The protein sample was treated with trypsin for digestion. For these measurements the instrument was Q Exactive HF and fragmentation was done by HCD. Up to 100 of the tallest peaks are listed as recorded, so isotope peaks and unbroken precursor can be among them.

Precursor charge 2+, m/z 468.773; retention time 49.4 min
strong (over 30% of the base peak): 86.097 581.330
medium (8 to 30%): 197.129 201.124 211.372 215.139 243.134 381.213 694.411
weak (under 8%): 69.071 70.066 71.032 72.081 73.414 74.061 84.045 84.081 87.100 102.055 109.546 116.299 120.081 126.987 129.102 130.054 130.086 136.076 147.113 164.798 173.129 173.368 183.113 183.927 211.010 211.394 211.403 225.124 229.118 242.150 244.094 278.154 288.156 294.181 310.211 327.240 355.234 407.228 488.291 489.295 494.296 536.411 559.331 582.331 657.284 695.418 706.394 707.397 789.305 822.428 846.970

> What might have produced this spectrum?
* ELLSLSFK, probability 0.99

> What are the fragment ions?
84.045 immonium E-H2O, 84.081 immonium K-NH3, 86.097 immonium L/I, 87.100 immonium L/I M+1, 102.055 a1, 120.081 immonium F, 129.102 y1-H2O, 130.086 y1-NH3, 147.113 y1, 173.129 LS-CO internal, 183.113 LS-H2O internal, 201.124 LS internal, 215.139 a2, 225.124 b2-H2O, 243.134 b2, 288.156 SLS internal, 294.181 y2, 381.213 y3, 494.296 y4, 581.330 y5, 582.331 y5 M+1, 694.411 y6, 695.418 y6 M+1